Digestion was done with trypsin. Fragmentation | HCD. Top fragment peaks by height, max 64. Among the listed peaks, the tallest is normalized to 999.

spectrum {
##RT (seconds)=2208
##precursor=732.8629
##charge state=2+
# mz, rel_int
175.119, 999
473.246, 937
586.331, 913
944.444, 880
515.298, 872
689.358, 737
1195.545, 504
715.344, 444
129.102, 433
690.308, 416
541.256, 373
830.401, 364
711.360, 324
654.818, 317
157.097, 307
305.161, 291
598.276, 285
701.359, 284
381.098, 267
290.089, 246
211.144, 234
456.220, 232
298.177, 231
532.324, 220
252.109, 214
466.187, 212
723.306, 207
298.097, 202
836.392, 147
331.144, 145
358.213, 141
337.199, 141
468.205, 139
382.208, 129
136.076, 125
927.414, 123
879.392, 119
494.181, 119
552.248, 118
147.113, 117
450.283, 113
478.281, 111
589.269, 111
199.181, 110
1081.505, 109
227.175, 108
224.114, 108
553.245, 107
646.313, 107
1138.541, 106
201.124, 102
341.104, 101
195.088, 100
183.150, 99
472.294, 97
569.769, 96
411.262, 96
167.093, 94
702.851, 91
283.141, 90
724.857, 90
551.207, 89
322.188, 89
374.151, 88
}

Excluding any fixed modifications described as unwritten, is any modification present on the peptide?
Yes, it carries carbamylation on the N-terminus.

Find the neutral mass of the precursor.
First m/z − 1.00728, then × 2: 1463.711 Da.

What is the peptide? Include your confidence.
[Carbamyl]-LLGGHNEDLPSNR 99%

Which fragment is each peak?
129.102 a1; 157.097 b1; 167.093 GH-CO internal; 175.119 y1; 183.150 LP-CO internal; 195.088 GH internal; 211.144 LP internal; 224.114 HN-CO internal; 252.109 HN internal; 298.177 LPS internal; 456.220 y4-NH3; 473.246 y4; 541.256 y9++; 569.769 y10++; 586.331 y5; 589.269 y11-H2O++; 598.276 y11++; 654.818 y12++; 701.359 y6; 830.401 y7; 879.392 b8; 927.414 y8-NH3; 944.444 y8; 1081.505 y9; 1195.545 y11